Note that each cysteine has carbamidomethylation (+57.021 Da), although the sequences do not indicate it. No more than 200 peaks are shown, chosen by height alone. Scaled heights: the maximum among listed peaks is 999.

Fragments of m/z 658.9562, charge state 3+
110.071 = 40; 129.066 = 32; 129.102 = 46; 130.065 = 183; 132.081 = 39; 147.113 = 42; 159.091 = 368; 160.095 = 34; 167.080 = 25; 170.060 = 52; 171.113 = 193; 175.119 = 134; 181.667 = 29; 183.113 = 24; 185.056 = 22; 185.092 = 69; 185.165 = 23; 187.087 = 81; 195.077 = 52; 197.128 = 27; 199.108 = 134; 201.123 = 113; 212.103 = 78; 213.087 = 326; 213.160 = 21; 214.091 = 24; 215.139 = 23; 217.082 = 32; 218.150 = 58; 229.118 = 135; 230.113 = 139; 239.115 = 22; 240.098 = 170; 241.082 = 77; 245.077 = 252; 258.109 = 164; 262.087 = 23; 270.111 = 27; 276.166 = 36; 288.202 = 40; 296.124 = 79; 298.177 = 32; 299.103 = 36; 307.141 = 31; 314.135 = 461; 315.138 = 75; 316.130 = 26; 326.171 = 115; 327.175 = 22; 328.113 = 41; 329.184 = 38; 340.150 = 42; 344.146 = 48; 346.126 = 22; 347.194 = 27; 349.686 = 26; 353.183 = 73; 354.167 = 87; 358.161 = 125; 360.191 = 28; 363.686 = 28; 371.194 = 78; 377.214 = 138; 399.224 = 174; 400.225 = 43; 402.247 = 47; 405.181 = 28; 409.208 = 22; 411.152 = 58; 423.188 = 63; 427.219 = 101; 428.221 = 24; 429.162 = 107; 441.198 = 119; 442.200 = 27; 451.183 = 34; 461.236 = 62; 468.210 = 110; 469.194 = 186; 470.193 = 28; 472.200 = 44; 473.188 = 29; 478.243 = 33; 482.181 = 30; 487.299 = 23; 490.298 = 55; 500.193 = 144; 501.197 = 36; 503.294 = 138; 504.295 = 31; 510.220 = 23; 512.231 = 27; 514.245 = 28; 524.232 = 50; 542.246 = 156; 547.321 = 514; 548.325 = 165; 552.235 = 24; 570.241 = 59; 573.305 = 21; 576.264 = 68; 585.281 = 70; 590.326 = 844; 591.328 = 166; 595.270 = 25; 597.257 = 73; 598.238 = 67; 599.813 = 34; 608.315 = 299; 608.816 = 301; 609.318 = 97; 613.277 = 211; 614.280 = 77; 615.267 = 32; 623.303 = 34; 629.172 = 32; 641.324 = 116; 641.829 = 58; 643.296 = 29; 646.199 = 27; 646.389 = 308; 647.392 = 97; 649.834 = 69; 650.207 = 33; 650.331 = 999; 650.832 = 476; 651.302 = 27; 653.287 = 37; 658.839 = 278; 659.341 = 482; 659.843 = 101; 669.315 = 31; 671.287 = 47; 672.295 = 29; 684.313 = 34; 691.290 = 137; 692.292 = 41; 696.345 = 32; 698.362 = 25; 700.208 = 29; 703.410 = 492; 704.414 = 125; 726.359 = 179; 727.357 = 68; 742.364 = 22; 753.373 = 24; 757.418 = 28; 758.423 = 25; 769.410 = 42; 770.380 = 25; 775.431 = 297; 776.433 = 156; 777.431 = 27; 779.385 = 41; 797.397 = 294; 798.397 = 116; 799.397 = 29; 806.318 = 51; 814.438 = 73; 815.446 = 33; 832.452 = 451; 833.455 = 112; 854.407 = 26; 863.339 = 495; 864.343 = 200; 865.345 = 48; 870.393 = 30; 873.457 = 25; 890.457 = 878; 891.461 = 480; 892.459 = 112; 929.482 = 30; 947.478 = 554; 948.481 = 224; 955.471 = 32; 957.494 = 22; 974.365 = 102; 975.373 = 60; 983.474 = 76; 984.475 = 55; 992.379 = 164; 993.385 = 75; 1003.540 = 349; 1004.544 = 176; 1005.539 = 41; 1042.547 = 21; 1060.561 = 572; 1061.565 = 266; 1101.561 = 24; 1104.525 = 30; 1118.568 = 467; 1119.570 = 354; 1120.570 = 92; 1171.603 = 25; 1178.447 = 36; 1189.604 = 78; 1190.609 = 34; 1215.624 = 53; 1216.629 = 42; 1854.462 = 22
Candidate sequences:
- TCTHILAWEGDDDNEAK: near certain, 99%
PTMs: only the fixed ones | Elemental formula: C82H123N23O32S | Calculated monoisotopic mass: 1973.8425 Da | Error: +2.2 ppm | Explained intensity: 17% | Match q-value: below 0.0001 | Protein match: Energy-dependent translational throttle protein EttA (ettA, P9WQK3) | Residues: 505-521 | Taxon: Mycobacterium tuberculosis | Neutral mass: 1973.847 Da | Order taken from the database: T1-C2, T3-H4
Marked peaks: 147.11 = y1 | 218.15 = y2 | 347.19 = y3 | 461.24 = y4 | 576.26 = y5 | 691.29 = y6 | 806.32 = y7 | 863.34 = y8 | 992.38 = y9 | 262.09 = b2 | 500.19 = b4 | 613.28 = b5 | 307.14 = b5(2+) | 726.36 = b6 | 363.69 = b6(2+) | 797.40 = b7 | 983.47 = b8 | 585.28 = b10(2+) | 129.10 = y1-H2O | 201.12 = y2-NH3 | 329.18 = y3-H2O | 974.37 = y9-H2O | 482.18 = b4-H2O | 595.27 = b5-H2O | 779.39 = b7-H2O | 472.20 = a4 | 698.36 = a6 | 653.29 = prec-NH3(3+) | 110.07 = imm. H | 159.09 = imm. W | 160.10 = imm. W 13C | 501.20 = b4 13C | 614.28 = b5 13C | 692.29 = y6 13C | 727.36 = b6 13C | 798.40 = b7 13C | 799.40 = b7 13C2 | 864.34 = y8 13C | 865.35 = y8 13C2 | 975.37 = y9-H2O 13C | 984.48 = b8 13C | 993.39 = y9 13C
Likely co-fragmented peptide: TPDIDEVGITTR [z=2] - 175.12 = y1 | 199.11 = b2 | 276.17 = y2 | 314.14 = b3 | 377.21 = y3 | 427.22 = b4 | 490.30 = y4 | 542.25 = b5 | 547.32 = y5 | 646.39 = y6 | 671.29 = b6 | 775.43 = y7 | 890.46 = y8 | 1003.54 = y9 | 1118.57 = y10 | 1215.62 = y11

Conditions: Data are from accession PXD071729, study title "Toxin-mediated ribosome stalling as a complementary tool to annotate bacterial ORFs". Sample from Mycobacterium tuberculosis H37Rv. Proteins were digested with trypsin. Instrument used: Orbitrap Eclipse.